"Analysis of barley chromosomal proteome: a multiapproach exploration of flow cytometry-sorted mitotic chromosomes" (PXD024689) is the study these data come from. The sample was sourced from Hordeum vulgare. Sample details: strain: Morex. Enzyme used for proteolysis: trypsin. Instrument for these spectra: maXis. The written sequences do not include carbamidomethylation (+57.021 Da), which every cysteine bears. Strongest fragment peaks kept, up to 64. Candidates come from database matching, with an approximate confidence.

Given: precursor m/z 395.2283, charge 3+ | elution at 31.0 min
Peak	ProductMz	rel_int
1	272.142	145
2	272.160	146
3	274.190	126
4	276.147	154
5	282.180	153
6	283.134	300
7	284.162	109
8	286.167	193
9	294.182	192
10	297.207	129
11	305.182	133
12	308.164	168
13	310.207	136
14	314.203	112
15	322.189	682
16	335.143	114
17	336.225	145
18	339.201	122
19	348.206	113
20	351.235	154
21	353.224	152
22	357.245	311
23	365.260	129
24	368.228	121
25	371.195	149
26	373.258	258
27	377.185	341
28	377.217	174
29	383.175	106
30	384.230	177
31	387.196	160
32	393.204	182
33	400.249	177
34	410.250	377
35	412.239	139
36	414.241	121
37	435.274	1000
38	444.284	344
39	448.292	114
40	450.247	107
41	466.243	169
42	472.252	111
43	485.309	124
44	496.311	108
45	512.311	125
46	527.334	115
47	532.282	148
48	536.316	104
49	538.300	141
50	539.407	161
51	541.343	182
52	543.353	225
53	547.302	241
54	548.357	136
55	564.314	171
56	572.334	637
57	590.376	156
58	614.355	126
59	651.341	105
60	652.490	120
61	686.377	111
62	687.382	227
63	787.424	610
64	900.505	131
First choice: SPVITNHLFR
Chance of being right: 99%
Runners-up: none
PTMs: none; Chemical formula: C54H86N16O14; Precursor error: +10.2 ppm; Explained intensity: 27%
Fragment ions:
284.162 → b3
322.189 → y2
435.274 → y3
466.243 → ITNH internal
572.334 → y4
686.377 → y5
787.424 → y6
900.505 → y7